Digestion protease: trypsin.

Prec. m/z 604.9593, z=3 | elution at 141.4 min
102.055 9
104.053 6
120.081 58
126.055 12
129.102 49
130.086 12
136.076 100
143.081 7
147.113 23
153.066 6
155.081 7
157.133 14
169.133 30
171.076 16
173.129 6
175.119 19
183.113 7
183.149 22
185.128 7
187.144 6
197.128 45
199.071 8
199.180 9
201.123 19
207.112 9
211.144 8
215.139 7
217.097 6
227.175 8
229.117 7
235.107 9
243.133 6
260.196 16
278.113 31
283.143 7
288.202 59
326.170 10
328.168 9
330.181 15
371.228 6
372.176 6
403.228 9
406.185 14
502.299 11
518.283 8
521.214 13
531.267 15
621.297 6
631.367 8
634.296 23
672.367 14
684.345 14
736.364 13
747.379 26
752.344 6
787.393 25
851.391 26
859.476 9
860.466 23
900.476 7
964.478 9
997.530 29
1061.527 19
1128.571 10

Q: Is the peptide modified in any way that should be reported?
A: Yes. What should be reported: oxidation on M12.

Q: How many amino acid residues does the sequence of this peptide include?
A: Peptide length = 16 residues.

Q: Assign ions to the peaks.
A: {"175.119": "y1 +R", "288.202": "y2 +L", "403.228": "y3 +D", "502.299": "y4 +V", "736.364": "y6 +SM[Oxidation]", "851.391": "y7 +D", "964.478": "y8 +I", "1061.527": "y9 +P", "531.267": "y9++", "278.113": "b3 +GGY", "621.297": "b6 +FPV", "752.344": "b7 +M", "672.367": "y6-CH4SO", "787.393": "y7-CH4SO", "900.476": "y8-CH4SO", "997.530": "y9-CH4SO", "1128.571": "y10-CH4SO", "326.170": "int(PID)", "328.168": "int(PVM)", "104.053": "M immonium", "120.081": "F immonium", "136.076": "Y immonium"}

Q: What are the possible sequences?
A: GGYFPVMPIDSM[Oxidation]VDLR
Match probability: 0.99

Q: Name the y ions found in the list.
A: y1, y2, y3, y4, y6, y7, y8 and y9.